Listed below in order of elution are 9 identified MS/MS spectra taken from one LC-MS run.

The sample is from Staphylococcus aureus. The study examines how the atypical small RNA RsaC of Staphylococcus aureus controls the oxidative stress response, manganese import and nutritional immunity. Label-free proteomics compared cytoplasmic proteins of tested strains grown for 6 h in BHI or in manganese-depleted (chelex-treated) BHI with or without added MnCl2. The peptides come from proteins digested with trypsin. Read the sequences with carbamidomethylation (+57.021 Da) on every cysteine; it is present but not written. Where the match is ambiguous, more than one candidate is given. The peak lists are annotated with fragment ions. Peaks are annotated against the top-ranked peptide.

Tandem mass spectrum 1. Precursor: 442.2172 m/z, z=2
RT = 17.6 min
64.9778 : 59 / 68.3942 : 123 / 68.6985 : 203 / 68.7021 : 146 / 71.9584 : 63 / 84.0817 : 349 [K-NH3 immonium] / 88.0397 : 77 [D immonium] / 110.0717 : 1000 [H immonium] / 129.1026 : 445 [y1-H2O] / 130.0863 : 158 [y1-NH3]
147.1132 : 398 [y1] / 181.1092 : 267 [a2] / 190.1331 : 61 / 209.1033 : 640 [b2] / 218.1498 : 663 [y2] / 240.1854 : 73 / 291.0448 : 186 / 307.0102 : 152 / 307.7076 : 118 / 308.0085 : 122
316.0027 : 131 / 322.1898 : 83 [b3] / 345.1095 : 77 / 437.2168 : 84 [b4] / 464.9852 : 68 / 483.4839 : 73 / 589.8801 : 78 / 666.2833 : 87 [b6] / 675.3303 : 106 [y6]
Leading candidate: HALDNDAK
Confidence in the match: confident, 99%
Modified residues: none
Molecular formula: C36H58N12O14
Bond coverage: 5 of 7
Observed mass: 882.420 Da

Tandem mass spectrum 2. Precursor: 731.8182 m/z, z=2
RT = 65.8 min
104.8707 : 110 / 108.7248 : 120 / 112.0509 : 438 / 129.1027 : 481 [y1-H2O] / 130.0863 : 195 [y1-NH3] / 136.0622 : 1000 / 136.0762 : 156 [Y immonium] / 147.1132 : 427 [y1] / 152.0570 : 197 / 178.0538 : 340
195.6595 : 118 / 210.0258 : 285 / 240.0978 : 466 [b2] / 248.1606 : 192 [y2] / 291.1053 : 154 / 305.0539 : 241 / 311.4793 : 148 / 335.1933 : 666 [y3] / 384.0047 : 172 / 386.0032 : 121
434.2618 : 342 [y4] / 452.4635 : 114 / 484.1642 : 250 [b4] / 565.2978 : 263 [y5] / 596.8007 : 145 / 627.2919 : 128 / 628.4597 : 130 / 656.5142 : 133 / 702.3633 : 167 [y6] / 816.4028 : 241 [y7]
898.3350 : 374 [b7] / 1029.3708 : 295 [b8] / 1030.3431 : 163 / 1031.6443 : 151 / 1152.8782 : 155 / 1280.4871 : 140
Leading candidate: [Gln->pyro-Glu]-QQEDYNHMVSTK
Confidence in the match: confident, 99%
Modified residues: cyclisation to pyroglutamate on the N-terminus
Molecular formula: C61H91N17O23S
Bond coverage: 9 of 11
Observed mass: 1461.622 Da

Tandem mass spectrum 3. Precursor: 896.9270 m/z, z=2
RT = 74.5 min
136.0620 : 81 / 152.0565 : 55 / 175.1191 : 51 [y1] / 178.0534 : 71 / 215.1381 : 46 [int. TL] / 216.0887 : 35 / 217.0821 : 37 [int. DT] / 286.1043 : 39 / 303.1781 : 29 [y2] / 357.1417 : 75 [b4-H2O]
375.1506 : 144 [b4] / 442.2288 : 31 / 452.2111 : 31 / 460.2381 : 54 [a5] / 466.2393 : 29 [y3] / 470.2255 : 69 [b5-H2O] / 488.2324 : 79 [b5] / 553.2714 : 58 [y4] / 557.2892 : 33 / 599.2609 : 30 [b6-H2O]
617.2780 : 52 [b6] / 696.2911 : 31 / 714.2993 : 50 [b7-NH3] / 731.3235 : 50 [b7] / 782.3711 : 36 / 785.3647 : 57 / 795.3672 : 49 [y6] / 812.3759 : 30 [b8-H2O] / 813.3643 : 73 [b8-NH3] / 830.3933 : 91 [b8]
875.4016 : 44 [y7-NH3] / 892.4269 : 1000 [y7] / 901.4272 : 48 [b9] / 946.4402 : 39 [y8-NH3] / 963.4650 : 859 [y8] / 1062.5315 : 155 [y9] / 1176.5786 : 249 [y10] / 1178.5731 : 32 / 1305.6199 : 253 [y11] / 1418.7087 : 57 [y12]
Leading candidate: ASDTLENVAPNQSYQR
Confidence in the match: confident, 99%
Modified residues: none
Molecular formula: C74H117N23O29
Bond coverage: 11 of 15
Observed mass: 1791.839 Da

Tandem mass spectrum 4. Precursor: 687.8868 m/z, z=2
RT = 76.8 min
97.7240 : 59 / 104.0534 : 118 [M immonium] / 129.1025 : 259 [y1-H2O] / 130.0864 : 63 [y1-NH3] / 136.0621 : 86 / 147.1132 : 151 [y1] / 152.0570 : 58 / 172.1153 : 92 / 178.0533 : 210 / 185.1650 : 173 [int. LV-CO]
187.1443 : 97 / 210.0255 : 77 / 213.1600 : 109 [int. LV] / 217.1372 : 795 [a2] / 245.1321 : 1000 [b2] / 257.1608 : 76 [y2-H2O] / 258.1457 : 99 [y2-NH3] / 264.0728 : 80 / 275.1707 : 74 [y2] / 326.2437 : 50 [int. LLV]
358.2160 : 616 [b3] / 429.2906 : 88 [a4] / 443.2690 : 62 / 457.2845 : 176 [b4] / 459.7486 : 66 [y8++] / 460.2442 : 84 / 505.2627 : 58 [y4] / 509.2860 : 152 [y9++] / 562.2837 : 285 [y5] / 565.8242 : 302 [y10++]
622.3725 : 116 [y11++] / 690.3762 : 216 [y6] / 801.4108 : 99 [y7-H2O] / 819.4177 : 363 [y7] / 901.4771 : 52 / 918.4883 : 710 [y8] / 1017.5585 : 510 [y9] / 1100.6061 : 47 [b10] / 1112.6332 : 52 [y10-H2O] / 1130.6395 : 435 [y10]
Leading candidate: MLLVVEKGTEQK
Confidence in the match: confident, 99%
Modified residues: none
Molecular formula: C60H107N15O19S
Bond coverage: 10 of 11
Observed mass: 1373.759 Da

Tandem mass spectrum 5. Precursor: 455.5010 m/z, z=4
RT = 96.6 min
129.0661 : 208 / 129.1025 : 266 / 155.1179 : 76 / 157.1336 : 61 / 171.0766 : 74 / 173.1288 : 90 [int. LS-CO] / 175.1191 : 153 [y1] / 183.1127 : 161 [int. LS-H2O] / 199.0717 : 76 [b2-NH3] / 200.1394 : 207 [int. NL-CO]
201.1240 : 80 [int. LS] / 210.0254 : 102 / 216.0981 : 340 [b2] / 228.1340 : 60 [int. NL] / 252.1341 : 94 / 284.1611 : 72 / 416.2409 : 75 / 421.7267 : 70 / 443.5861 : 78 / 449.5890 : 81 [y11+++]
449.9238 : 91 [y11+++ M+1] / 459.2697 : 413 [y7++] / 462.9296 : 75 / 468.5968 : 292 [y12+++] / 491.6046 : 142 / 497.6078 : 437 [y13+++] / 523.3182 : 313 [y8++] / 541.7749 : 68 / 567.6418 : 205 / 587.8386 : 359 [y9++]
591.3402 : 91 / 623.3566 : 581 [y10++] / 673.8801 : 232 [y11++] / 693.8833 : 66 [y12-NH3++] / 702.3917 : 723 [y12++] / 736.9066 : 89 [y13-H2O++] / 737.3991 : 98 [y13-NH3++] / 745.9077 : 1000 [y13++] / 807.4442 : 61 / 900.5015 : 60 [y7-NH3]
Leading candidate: TNLSGTAEKPRLNVYR
Confidence in the match: confident, 99%
Modified residues: none
Molecular formula: C78H131N25O25
Bond coverage: 9 of 15
Observed mass: 1817.975 Da

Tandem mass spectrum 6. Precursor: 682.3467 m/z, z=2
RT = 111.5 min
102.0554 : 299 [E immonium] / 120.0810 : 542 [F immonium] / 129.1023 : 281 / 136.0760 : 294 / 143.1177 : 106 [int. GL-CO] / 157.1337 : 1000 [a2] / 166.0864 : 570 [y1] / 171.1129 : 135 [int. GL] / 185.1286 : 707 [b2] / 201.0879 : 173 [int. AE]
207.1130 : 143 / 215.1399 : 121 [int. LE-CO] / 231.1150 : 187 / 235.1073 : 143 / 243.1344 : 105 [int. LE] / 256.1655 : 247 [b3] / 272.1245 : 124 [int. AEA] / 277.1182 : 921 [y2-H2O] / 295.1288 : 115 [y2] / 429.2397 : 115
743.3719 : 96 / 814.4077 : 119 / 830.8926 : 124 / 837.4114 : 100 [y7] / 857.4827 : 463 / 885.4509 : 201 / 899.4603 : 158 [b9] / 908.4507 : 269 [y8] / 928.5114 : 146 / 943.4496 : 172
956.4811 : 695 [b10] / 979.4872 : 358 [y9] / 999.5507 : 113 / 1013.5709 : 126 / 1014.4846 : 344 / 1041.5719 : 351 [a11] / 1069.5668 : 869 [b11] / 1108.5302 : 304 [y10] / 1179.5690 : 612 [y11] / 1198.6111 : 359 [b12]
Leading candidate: ALAEAARESGLEF
Confidence in the match: confident, 99%
Modified residues: none
Molecular formula: C59H94N16O21
Bond coverage: 9 of 12
Observed mass: 1362.679 Da

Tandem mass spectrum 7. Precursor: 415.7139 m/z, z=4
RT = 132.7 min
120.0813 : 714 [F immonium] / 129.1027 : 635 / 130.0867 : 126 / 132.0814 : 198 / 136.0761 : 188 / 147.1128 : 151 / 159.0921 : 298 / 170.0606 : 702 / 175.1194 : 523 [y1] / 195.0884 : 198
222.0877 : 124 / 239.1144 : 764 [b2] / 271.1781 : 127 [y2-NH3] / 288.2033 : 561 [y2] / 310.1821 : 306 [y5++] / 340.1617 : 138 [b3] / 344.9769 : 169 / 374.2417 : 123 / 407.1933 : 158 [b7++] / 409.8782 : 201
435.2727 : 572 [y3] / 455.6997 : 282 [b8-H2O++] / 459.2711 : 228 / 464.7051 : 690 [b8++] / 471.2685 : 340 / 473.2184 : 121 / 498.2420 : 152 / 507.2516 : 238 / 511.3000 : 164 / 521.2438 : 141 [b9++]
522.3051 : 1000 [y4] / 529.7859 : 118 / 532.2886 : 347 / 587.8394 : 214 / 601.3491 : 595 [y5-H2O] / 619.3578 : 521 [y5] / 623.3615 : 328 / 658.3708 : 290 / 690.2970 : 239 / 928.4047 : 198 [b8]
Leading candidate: THTTKEDDIPSFIR
Confidence in the match: confident, 99%
Modified residues: none
Molecular formula: C72H114N20O25
Bond coverage: 9 of 13
Observed mass: 1658.826 Da

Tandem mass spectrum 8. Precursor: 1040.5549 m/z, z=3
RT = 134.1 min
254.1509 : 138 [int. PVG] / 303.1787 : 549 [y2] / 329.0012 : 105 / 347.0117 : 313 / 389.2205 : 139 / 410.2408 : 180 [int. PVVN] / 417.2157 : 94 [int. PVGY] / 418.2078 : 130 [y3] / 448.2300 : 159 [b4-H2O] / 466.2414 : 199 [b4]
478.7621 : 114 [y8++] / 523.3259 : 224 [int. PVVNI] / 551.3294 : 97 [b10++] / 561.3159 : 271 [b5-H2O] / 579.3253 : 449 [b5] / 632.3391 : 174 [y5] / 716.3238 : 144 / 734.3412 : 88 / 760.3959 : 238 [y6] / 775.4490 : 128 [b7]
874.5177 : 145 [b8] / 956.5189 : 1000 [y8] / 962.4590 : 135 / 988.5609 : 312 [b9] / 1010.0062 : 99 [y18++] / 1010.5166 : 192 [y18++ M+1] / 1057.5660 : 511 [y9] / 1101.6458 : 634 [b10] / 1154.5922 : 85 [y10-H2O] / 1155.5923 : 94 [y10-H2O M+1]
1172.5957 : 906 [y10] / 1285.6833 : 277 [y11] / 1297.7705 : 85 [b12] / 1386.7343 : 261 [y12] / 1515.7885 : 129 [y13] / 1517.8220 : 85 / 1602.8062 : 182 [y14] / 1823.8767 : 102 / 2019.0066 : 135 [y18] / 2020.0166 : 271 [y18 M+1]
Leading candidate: INHTIPVVNIPVGYSETIDTPVQTLDQR
Confidence in the match: confident, 99%
Modified residues: none
Molecular formula: C138H223N37O45
Bond coverage: 18 of 27
Observed mass: 3118.643 Da

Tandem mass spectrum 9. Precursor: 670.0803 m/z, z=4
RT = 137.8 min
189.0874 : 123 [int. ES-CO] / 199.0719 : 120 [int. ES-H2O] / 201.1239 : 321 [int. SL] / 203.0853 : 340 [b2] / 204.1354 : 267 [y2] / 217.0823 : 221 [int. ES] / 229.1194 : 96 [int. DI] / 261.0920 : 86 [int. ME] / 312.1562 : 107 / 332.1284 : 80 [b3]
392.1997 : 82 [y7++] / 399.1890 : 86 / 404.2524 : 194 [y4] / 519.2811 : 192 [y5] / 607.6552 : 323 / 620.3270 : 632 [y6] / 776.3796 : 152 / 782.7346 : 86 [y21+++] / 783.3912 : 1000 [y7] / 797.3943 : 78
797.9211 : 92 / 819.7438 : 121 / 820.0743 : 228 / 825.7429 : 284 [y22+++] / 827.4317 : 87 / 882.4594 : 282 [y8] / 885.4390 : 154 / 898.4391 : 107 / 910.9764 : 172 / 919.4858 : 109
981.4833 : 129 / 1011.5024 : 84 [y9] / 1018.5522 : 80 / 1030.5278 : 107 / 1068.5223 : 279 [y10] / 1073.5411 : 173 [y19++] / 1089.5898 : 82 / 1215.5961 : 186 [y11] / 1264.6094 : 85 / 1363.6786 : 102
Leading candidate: AMESLSEETKKDIFGEVYTDSIGK
Confidence in the match: confident, 99%
Modified residues: none
Molecular formula: C116H185N27O43S
Bond coverage: 12 of 23
Observed mass: 2676.292 Da